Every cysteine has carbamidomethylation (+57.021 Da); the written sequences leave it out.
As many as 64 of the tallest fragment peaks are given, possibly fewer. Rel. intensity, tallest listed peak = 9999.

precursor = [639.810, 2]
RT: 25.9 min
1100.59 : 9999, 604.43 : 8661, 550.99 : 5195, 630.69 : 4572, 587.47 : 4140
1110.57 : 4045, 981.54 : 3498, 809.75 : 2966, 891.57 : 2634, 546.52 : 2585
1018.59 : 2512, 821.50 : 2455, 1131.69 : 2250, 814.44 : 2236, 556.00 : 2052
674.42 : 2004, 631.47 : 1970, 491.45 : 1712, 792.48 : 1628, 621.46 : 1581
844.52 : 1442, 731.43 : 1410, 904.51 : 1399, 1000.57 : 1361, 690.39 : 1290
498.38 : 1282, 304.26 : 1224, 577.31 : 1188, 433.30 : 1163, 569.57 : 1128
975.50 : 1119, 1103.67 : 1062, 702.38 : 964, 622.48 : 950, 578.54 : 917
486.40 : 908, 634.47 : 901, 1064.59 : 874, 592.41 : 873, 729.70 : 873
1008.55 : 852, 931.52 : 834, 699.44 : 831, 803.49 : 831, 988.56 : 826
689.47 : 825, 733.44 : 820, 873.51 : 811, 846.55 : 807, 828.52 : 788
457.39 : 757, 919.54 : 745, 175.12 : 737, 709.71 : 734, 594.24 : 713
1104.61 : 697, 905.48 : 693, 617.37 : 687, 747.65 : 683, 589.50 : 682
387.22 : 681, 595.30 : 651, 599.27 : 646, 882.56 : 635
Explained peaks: 175.12: y1+, 304.26: y2+, 433.30: y3+, 674.42: y5+, 821.50: y6+, 981.54: y7+, 491.45: y7++, 1110.57: y8+, 556.00: y8++, 604.43: y9++, 733.44: b6+, 846.55: b7+, 975.50: b8+, 803.49: y6-H2O+, 828.52: b7-H2O+, 577.31: a5+, 630.69: prec-H2O++
Possible sequences:
1. APECFKIEER (99%)
PTMs: only the fixed ones; Bond coverage: 9 of 9; Residues whose order the peaks leave open: none

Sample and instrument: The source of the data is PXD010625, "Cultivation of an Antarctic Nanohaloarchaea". Sample conditions: run type: fraction series; organism: Candidatus Nanohaloarchaeum antarcticus with Halorubrum lacusprofundi (enrichment co-culture); material: cells (whole cell protein extract); extract: SDS-PAGE gel slice, in-gel trypsin digest; fraction: gel slice 95-175 kDa. The digesting enzyme was trypsin. Which instrument? Orbitrap Fusion Lumos. Low-resolution MS/MS; allow 0.5 m/z on fragment masses.